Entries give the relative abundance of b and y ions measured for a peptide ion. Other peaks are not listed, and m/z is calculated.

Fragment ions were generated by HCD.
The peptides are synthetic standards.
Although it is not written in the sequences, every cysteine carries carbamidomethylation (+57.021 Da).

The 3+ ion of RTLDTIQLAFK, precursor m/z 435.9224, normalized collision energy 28
147.113;25 "y1"
258.156;3 "b2"
294.181;21 "y2"
350.703;1 "b6^2"
360.226;2 "y6^2"
365.218;20 "y3"
371.240;8 "b3"
478.302;24 "y4"
486.267;45 "b4"
587.315;100 "b5"
606.361;45 "y5"
700.399;17 "b6"
719.445;4 "y6"
828.457;7 "b7"

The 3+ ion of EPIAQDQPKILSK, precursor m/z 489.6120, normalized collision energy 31
147.113;10 "y1"
227.103;1 "b2"
234.145;16 "y2"
343.234;5 "y6^2"
347.229;9 "y3"
407.263;1 "y7^2"
460.313;4 "y4"
464.777;18 "y8^2"
528.806;22 "y9^2"
564.325;100 "y10^2"
588.408;2 "y5"
620.867;21 "y11^2"
669.393;1 "y12^2"
685.461;31 "y6"
813.519;3 "y7"
928.546;15 "y8"
1056.605;2 "y9"
1127.642;1 "y10"

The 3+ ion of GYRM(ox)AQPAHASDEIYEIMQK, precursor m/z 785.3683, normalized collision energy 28
136.075;32 "Imm-Y"
147.113;51 "y1"
275.171;44 "y2"
362.166;9 "b6^2"
406.205;46 "y6^2"
406.212;46 "y3"
514.740;100 "b9^2"
519.296;27 "y4"
550.259;82 "b10^2"
593.775;14 "b11^2"
648.339;30 "y5"
651.288;21 "b12^2"
715.810;45 "b13^2"
723.324;63 "b6"
732.345;65 "y12^2"
772.352;50 "b14^2"
811.402;38 "y6"
816.390;36 "y14^2"
853.883;40 "b15^2"
891.414;65 "b8"
918.404;97 "b16^2"
974.947;83 "b17^2"
1040.467;20 "b18^2"
1255.588;54 "y10"
1326.625;58 "y11"

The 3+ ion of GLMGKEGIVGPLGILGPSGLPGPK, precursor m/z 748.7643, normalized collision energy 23
147.113;4 "y1"
171.113;6 "b2"
244.166;3 "y2"
302.153;2 "b3"
359.175;2 "b4"
376.719;25 "y8^2"
398.240;18 "y4"
405.229;6 "y9^2"
461.771;11 "y10^2"
471.758;2 "b10^2"
487.270;2 "b5"
518.313;2 "y11^2"
520.284;6 "b11^2"
568.345;5 "y6"
576.826;6 "b12^2"
605.337;35 "b13^2"
616.312;3 "b6"
651.893;5 "y14^2"
655.377;4 "y7"
661.879;35 "b14^2"
673.334;6 "b7"
680.403;7 "y15^2"
718.421;11 "b15^2"
746.931;11 "b16^2"
752.430;67 "y8"
786.418;10 "b8"
809.452;100 "y9"
885.486;13 "b9"
922.536;35 "y10"
924.027;4 "b20^2"
942.508;12 "b10"
972.070;3 "y21^2"
1035.620;3 "y11"
1092.641;5 "y12"
1152.645;3 "b12"
1209.666;8 "b13"
1322.750;5 "b14"
1492.856;3 "b16"

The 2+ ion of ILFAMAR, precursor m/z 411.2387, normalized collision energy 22
175.119;1 "y1"
227.175;28 "b2"
246.156;1 "y2"
298.155;5 "y5^2"
354.697;2 "y6^2"
374.244;2 "b3"
377.197;5 "y3"
445.281;1 "b4"
448.234;16 "y4"
595.302;100 "y5"
708.386;15 "y6"

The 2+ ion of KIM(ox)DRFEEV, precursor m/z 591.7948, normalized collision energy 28
118.086;10 "y1"
242.186;16 "b2"
247.129;4 "y2"
389.222;4 "b3"
468.734;32 "b7^2"
504.249;10 "b4"
527.747;5 "y8^2"
533.255;71 "b8^2"
660.350;3 "b5"
679.341;19 "y5"
794.368;20 "y6"
807.418;3 "b6"
936.461;11 "b7"
941.403;100 "y7"
1054.487;61 "y8"
1065.503;11 "b8"

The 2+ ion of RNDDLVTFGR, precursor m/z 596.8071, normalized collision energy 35
175.119;83 "y1"
232.140;12 "y2"
271.151;11 "b2"
379.209;8 "y3"
386.178;51 "b3"
404.222;12 "y7^2"
480.257;19 "y4"
501.205;100 "b4"
579.325;20 "y5"
614.289;29 "b5"
692.409;72 "y6"
713.358;30 "b6"
807.436;38 "y7"
814.405;19 "b7"
922.463;19 "y8"
961.474;9 "b8"
1018.495;15 "b9"
1036.506;25 "y9"

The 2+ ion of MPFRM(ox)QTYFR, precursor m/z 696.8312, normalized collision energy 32
175.119;100 "y1"
229.101;9 "b2"
322.187;10 "y2"
376.169;11 "b3"
485.251;12 "y3"
532.270;17 "b4"
586.298;12 "y4"
679.305;10 "b5"
714.357;17 "y5"
861.392;10 "y6"
908.412;13 "b7"
1071.475;8 "b8"

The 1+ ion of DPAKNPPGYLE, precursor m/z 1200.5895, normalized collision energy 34
213.087;3 "b2"
261.145;1 "y2"
284.124;4 "b3"
412.219;3 "b4"
424.208;1 "y3"
481.229;1 "y4"
526.262;7 "b5"
578.282;11 "y5"
623.315;3 "b6"
675.335;100 "y6"
720.367;1 "b7"
777.389;1 "b8"
789.378;3 "y7"
917.473;1 "y8"
940.452;1 "b9"
988.510;1 "y9"
1053.536;1 "b10"
1085.563;4 "y10"

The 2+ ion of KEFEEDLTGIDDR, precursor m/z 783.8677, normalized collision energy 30
175.119;43 "y1"
258.145;19 "b2"
290.146;100 "y2"
405.173;11 "y3"
405.213;12 "b3"
517.243;3 "y9^2"
518.257;4 "y4"
534.256;10 "b4"
575.278;33 "y5"
655.299;1 "y11^2"
663.298;9 "b5"
676.326;38 "y6"
719.820;1 "y12^2"
778.325;20 "b6"
789.410;44 "y7"
891.409;8 "b7"
904.437;33 "y8"
992.457;6 "b8"
1033.480;33 "y9"
1049.479;3 "b9"
1162.522;28 "y10"
1277.590;10 "b11"
1309.591;38 "y11"
1392.617;1 "b12"
1438.633;4 "y12"